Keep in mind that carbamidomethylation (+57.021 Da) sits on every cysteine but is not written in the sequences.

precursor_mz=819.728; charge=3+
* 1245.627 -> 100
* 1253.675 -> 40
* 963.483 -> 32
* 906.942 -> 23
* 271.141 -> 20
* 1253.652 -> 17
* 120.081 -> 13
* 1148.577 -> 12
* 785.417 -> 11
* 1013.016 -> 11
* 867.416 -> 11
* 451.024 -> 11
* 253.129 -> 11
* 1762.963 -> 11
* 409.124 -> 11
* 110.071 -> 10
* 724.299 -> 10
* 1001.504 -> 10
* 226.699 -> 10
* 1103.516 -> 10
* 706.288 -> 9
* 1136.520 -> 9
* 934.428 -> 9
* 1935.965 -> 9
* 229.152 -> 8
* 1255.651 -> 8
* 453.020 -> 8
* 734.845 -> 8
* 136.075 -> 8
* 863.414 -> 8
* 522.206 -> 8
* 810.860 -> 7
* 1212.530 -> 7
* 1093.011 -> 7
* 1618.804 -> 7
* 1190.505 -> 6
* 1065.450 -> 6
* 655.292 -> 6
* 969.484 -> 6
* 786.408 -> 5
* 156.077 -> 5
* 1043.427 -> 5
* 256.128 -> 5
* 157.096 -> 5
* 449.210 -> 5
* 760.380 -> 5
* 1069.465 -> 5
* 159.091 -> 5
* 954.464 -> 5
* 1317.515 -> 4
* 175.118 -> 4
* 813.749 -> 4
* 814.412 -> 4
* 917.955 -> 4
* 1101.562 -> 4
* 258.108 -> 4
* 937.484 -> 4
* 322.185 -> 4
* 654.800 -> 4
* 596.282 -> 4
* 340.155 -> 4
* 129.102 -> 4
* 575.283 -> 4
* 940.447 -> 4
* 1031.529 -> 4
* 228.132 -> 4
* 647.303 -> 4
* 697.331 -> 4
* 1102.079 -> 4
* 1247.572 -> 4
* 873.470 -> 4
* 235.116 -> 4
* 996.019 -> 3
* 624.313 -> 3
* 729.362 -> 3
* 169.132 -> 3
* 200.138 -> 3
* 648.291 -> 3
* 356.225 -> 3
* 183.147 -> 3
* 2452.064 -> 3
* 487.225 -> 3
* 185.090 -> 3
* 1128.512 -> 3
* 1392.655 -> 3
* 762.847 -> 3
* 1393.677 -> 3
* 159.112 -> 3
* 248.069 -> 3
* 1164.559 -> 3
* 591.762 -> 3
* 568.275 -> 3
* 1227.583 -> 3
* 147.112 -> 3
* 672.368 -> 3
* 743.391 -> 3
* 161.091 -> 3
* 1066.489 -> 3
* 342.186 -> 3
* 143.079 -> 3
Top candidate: [-17.0265]-QCHLTTPIMFPPEHPVEEVGR
Probability correct: 90%
Other contenders: none in contention
Chemical formula: C109H165N29O32S2
Theoretical neutral mass: 2456.1617 Da
Matched intensity: 33%
Stretches of unproven order: Q1-H3, P7-I8, P12-H14, P15-G20
Identified fragments: 110.07 [immonium H]; 120.08 [immonium F]; 175.12 [y1]; 409.12 [b3]; 522.21 [b4]; 655.29 [b11^2+]; 706.29 [b6-H2O]; 724.30 [b6]; 785.42 [y7]; 867.42 [y15^2+]; 917.96 [y16^2+]; 934.43 [b8]; 1148.58 [y10]; 1164.56 [y20-H2O^2+]; 1212.53 [b10]; 1227.58 [y11-H2O]; 1245.63 [y11]; 1392.66 [y12]; 1618.80 [y14-H2O]; 1935.97 [y17]

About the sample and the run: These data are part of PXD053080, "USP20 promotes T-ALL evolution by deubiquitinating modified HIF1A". Taxonomy: Homo sapiens. The study asks which substrates the deubiquitinase USP20 binds in T-cell acute lymphoblastic leukemia, with HIF1A as the candidate. The sample: material: cell lysate immunoprecipitate; genotype: USP20-Flag overexpression; treatment: anti-Flag (USP20-Flag) pull-down. Digested with trypsin. Instrument of acquisition: Orbitrap Exploris 480. These are deconvoluted peaks, so an ion of higher charge, the precursor included, can appear at its 1+ m/z.